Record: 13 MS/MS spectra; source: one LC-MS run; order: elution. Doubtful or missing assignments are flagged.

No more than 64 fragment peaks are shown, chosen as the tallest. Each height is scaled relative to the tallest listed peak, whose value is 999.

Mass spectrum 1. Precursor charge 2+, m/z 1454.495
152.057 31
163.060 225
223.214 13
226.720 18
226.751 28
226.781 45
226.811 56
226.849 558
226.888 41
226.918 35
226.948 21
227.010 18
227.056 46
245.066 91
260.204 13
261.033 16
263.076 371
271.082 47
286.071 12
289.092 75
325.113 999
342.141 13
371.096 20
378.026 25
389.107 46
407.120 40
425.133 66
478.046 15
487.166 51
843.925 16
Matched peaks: no ion series assigned
Ranking: no reliable match

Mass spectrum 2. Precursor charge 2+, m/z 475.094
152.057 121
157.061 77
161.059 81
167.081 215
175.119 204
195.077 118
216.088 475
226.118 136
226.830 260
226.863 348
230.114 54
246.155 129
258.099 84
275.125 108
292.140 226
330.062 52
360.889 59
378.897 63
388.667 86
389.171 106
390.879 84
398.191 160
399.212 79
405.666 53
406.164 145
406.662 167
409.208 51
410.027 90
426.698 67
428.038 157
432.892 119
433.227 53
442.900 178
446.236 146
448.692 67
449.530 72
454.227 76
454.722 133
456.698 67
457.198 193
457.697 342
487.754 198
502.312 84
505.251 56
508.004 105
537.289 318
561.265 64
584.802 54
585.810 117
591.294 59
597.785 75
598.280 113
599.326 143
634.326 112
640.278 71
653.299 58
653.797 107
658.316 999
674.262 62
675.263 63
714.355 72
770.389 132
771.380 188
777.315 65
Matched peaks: no ion series assigned
Ranking: no peptide assigned

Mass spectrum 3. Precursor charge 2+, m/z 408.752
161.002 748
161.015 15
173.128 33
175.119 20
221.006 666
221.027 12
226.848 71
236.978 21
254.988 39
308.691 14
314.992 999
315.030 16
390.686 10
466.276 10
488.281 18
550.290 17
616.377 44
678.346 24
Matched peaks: a2 = 173.128, y1 = 175.119, y5^2 = 308.691, y4 = 488.281, y5 = 616.377
Ranking:
#1 TVKEAIR, probability 70%

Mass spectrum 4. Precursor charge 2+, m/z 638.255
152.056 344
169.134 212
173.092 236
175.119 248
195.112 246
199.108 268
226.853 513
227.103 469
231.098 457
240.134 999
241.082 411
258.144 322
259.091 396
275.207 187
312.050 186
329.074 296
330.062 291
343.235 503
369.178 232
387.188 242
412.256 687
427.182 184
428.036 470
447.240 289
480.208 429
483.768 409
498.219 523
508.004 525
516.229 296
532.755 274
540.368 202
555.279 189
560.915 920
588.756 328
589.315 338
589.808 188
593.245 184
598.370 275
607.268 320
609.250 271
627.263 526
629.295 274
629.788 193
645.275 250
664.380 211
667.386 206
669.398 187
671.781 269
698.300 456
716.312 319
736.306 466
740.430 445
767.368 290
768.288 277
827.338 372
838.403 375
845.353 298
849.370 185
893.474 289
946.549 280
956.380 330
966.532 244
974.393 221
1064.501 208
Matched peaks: no ion series assigned
Ranking: none found

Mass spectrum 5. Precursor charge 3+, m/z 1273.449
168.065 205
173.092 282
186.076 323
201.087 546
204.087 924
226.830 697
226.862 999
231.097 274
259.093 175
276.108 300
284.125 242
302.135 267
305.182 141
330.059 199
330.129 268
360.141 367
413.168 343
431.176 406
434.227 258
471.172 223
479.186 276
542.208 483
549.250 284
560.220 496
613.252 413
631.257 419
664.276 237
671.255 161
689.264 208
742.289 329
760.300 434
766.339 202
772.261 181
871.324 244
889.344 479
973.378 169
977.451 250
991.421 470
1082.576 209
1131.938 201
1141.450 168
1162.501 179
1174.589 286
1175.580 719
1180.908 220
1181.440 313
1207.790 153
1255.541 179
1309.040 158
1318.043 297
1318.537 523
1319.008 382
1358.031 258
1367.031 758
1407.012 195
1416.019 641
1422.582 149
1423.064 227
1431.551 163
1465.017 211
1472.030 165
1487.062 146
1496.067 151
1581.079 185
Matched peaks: no ion series assigned
Ranking: none found

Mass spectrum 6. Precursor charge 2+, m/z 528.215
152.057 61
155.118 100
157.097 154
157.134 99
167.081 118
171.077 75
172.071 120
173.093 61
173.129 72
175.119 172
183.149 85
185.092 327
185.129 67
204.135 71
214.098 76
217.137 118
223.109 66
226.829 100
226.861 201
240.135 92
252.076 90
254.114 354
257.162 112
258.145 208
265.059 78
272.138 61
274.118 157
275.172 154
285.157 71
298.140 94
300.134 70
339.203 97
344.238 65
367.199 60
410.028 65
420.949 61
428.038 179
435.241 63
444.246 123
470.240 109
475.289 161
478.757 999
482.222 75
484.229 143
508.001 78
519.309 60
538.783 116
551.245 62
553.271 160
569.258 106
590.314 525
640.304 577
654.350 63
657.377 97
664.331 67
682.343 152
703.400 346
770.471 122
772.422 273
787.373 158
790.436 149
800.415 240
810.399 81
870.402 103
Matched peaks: b2-H3PO4 = 171.077, y1 = 175.119, y4 = 553.271, y5 = 640.304, y6 = 787.373, y7-H2O = 870.402
Ranking:
#1 S(ph)TFSTNYR, probability 55%
#2 ST(ph)FSTNYR, probability 30%
The fragments leave the site open.

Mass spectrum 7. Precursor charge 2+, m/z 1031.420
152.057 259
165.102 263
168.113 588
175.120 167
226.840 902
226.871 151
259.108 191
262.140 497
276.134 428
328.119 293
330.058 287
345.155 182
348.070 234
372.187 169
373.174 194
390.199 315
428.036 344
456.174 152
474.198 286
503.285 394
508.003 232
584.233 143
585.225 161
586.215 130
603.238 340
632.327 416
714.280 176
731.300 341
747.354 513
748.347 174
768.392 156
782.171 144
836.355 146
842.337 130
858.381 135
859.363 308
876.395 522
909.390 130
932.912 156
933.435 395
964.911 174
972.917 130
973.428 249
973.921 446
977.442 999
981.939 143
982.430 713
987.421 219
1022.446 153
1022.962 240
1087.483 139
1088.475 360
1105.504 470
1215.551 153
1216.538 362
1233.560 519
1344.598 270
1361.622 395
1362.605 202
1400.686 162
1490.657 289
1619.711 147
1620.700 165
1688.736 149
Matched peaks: b2-NH3 = 259.108, y2 = 262.140, b2 = 276.134, b3-H3PO4 = 345.155, y3-H2O = 372.187, y3-NH3 = 373.174, y3 = 390.199, b4-H3PO4 = 474.198, y4 = 503.285, b5-H3PO4 = 603.238, y5 = 632.327, b6-H3PO4 = 731.300, y6 = 747.354, y7-H2O = 858.381, b7-H3PO4 = 859.363, y7 = 876.395, y8 = 977.442, parent-H3PO4^2 = 982.430, b8-H3PO4 = 987.421, y9-H2O = 1087.483, b9-H3PO4 = 1088.475, y9 = 1105.504, y10-H2O = 1215.551, y10-NH3 = 1216.538, y10 = 1233.560, y11-NH3 = 1344.598, y11 = 1361.622, y12 = 1490.657, y13 = 1619.711, y14-H3PO4 = 1688.736
Ranking:
#1 FQS(ph)EEQQQTEDELQDK, probability 99%

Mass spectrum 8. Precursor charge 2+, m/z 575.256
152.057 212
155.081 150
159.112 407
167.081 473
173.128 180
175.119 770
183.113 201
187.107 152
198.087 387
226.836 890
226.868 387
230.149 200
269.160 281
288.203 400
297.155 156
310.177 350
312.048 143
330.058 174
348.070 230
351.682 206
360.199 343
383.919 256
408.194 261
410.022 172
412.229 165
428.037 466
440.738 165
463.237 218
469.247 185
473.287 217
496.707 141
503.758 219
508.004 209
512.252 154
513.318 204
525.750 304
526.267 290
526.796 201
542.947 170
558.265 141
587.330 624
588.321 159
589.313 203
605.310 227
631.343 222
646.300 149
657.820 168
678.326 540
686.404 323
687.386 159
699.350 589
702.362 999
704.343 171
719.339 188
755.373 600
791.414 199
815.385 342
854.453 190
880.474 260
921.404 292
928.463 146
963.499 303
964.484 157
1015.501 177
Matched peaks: b2-H3PO4 = 198.087, b3-H3PO4 = 297.155, y2 = 310.177, y8-H3PO4^2 = 469.247, b5-H3PO4 = 512.252, parent-H3PO4^2 = 526.267, y6 = 755.373, y7 = 854.453
Ranking:
#1 NT(ph)VSQMVYK, probability 90%

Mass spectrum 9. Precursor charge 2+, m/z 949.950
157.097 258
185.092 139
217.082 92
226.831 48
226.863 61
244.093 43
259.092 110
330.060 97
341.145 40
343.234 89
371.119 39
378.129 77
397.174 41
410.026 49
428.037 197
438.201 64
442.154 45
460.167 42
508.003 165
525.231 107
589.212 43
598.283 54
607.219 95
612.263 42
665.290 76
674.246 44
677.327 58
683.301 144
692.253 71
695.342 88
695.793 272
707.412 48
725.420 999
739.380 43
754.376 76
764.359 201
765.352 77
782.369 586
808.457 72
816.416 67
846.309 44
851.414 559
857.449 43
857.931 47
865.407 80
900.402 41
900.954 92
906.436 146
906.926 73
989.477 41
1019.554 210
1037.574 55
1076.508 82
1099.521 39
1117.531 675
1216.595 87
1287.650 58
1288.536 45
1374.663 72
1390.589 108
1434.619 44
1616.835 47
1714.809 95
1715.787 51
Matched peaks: no ion series assigned
Ranking: unassigned

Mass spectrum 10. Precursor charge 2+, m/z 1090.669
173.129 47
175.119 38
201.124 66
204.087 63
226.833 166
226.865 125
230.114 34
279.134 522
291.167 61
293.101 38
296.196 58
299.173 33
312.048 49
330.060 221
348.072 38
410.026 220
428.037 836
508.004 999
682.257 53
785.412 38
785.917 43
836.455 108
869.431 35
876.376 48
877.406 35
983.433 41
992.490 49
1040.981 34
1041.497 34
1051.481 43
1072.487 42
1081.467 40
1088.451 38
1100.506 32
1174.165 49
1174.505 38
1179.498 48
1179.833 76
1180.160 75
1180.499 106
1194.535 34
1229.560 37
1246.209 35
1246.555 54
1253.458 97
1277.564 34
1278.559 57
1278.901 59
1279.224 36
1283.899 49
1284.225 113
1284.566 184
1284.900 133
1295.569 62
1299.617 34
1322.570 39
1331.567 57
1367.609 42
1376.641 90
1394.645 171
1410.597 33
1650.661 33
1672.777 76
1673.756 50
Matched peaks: no ion series assigned
Ranking: unassigned

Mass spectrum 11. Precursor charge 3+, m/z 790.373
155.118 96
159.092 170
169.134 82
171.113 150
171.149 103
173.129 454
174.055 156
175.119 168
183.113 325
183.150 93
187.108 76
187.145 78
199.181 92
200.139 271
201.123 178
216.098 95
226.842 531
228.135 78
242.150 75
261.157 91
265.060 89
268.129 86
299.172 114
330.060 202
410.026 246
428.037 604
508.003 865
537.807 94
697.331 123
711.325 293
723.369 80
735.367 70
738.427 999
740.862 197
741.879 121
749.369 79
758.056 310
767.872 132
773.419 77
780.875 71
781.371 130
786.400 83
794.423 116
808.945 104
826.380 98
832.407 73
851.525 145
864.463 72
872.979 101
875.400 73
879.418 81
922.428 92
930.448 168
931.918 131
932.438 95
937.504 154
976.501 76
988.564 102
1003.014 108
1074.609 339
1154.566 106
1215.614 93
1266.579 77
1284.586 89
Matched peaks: no ion series assigned
Ranking: unknown

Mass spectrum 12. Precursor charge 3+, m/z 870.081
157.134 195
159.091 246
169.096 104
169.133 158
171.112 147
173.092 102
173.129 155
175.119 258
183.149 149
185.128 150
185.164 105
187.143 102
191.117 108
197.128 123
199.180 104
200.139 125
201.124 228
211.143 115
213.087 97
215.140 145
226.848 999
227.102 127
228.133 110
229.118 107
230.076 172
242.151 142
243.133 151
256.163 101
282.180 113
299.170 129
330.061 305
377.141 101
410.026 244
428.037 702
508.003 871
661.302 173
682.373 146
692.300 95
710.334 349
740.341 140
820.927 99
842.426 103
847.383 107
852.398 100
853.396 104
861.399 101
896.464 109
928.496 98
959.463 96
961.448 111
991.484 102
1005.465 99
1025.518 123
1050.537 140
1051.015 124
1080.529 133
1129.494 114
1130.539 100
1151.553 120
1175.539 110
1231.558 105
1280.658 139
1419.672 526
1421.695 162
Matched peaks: y1 = 175.119, b2 = 230.076, b3 = 377.141, y5 = 661.302, b6 = 692.300, y12^2 = 710.334, y7 = 847.383, b9 = 1005.465, y10 = 1175.539, y12 = 1419.672
Ranking:
#1 NDFSDIELAAIPFNTLADHYGER, probability 85%

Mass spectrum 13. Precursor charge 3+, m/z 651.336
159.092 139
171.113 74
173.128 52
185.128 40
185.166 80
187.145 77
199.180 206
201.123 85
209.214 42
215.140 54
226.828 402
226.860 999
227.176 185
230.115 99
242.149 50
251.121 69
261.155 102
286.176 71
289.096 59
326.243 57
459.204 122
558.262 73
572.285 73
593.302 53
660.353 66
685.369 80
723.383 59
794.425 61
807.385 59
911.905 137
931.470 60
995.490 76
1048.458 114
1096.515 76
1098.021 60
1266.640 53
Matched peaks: no ion series assigned
Ranking: no confident match

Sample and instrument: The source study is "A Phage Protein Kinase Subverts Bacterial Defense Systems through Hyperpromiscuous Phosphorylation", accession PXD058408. This sample is of Escherichia coli origin. Experimental condition: material: cells. Digest: trypsin. Fragmentation type: HCD.